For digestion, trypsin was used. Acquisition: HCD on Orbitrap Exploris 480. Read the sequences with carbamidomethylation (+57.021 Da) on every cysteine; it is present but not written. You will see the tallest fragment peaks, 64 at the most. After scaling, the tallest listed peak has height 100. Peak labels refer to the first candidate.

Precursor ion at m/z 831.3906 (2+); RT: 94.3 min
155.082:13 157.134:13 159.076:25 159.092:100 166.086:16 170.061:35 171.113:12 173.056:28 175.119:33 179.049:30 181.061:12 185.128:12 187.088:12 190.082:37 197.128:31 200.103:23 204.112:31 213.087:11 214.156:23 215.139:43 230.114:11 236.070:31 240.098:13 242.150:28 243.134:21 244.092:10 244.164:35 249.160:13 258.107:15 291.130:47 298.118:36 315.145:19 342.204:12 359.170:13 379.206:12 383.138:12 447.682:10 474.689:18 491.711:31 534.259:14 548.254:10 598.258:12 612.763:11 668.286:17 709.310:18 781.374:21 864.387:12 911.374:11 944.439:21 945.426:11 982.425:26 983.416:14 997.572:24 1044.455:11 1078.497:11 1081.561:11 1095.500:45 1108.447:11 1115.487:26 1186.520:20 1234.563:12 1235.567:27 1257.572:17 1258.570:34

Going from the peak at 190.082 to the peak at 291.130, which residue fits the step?
The gap equals 101.048 and corresponds to threonine (T), which has a residue mass of 101.048.

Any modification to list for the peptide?
No modifications to list.

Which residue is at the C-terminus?
The residue is asparagine (N).

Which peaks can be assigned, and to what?
y_2+ 190.082, y_3+ 291.130, b_2+ 315.145, b_7+ 911.374, b_8+ 982.425, b_8++ 491.711, b_9+ 1095.500, b_9++ 548.254, b_10+ 1258.570, y_2-NH3+ 173.056, b_2-NH3+ 298.118, b_7-NH3++ 447.682, internal LGHA 379.206, imm. W 159.092

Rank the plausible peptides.
WQCELGHALYITGN, probability 99%

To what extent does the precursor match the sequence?
The computed m/z is 831.3907; the error is therefore -0.1 ppm.

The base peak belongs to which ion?
You are looking at imm. W at m/z 159.092, which corresponds to the immonium ion of tryptophan.

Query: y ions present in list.
y2 and y3.